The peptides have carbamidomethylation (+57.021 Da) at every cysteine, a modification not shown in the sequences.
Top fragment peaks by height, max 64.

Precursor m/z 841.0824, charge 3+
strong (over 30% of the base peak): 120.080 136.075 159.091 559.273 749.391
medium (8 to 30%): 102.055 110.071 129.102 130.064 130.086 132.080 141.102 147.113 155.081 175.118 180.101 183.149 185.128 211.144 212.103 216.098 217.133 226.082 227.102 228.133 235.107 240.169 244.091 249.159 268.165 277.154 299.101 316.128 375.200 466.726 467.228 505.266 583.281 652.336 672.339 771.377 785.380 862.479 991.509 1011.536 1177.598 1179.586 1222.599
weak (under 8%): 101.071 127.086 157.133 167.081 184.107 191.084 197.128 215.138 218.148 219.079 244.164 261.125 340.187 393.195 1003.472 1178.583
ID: IM(ox)GCSGLVNEPGLWELPFGTTAR
Assignment confidence: 90%
Mass error: +4.5 ppm; Intensity explained: 39%; Neutral mass: 2520.225 Da; Stretches of unproven order: I1-M2, G3-L13, G19-A22
Assigned peaks:
102.055  Imm-E
120.080  Imm-F
159.091  Imm-W
175.118  y1
197.128  b2-CH4SO
261.125  b2
268.165  internal PGL
340.187  internal ELP
375.200  y7++
505.266  y5
583.281  internal PGLWE
652.336  y6
749.391  y7
862.479  y8
991.509  y9
1177.598  y10

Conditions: The enzyme used for digestion was trypsin. Setup: Q Exactive, HCD.